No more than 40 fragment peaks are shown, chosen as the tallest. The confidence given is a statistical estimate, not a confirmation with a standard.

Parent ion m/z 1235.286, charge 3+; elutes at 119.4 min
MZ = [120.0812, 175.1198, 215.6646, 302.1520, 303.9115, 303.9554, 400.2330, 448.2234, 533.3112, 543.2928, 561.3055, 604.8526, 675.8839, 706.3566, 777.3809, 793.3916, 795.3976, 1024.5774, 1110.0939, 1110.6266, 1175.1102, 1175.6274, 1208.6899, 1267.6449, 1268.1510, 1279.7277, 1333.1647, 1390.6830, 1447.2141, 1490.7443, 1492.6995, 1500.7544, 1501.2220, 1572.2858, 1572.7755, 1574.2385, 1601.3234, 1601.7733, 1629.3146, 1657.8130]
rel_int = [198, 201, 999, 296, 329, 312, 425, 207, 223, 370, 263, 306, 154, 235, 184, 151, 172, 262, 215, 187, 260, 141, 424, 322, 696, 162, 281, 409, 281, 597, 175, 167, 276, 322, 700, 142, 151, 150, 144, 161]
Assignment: ATFAGLYSLDMGEEGDQAIAEALAAPSHFVLKPQR, 90%
Calculated mass: 3702.8352 Da
Bonds covered: 13 of 34
Stretches of unproven order: A1-G5, G12-E14, G15-L23, P26-K32, P33-Q34
Assigned peaks:
y1 175.1198
y3 400.2330
y10 1208.6899
y10^2+ 604.8526
y11 1279.7277
y12^2+ 675.8839
y21^2+ 1110.0939
y24^2+ 1267.6449
y25^2+ 1333.1647
y26^2+ 1390.6830
y27^2+ 1447.2141
y28^2+ 1490.7443
y29^2+ 1572.2858
b5 448.2234
b6 561.3055
b3-18 302.1520
b6-18 543.2928
b7-18 706.3566
b8-18 793.3916
a6 533.3112
F immonium 120.0812
y24^2+ isotope 1268.1510
y29^2+ isotope 1572.7755

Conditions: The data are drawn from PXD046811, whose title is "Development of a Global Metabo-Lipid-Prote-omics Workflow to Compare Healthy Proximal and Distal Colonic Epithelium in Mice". The sample was sourced from Mus musculus. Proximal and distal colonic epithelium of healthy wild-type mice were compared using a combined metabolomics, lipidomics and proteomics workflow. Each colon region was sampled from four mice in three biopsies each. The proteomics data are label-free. Protease for the digest: trypsin. How were the spectra acquired? On Q Exactive HF-X, using HCD.